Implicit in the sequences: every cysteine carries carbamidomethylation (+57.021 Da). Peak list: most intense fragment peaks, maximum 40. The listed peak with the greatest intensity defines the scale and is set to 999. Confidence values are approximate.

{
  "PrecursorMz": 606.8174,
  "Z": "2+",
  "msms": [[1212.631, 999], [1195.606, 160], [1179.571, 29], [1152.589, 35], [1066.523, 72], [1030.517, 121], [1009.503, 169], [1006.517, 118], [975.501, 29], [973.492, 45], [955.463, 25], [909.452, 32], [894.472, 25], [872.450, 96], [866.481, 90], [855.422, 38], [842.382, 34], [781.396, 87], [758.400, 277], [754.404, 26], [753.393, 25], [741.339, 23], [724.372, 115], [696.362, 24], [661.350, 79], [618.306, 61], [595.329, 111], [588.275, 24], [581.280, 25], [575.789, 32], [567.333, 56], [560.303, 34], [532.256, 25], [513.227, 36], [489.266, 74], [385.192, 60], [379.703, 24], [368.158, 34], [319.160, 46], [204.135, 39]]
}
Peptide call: RNNPIEGLDGK
Confidence in the match: almost certain
Could also be: none
Modifications: none
Elemental formula: C50H85N17O18
Calculated monoisotopic mass: 1211.6258 Da
Bonds covered: 7 of 10
Source protein: Serine peptidase inhibitor, Kazal type 5 (Spink5, Q148R4)
Species: Mus musculus
Residues whose order the peaks leave open: R1-N3, P4-I5
Assignments:
1212.631 → p
1009.503 → b9
724.372 → b6
595.329 → b5
866.481 → a8
781.396 → b7
489.266 → y5
1066.523 → b10
618.306 → y6
385.192 → b3
567.333 → a5
319.160 → y3
204.135 → y2
894.472 → b8
753.393 → a7

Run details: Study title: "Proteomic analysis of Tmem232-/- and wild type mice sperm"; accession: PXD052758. The sample was sourced from Mus musculus. Sample details: material: sperm from caudal epididymis; time: 8 weeks old; multiplexed genotypes: Tmem232 knockout and wild type. The peptides come from proteins digested with trypsin. Recorded on timsTOF Pro. Where isotope peaks gave a fragment's charge, it was converted to its singly charged m/z.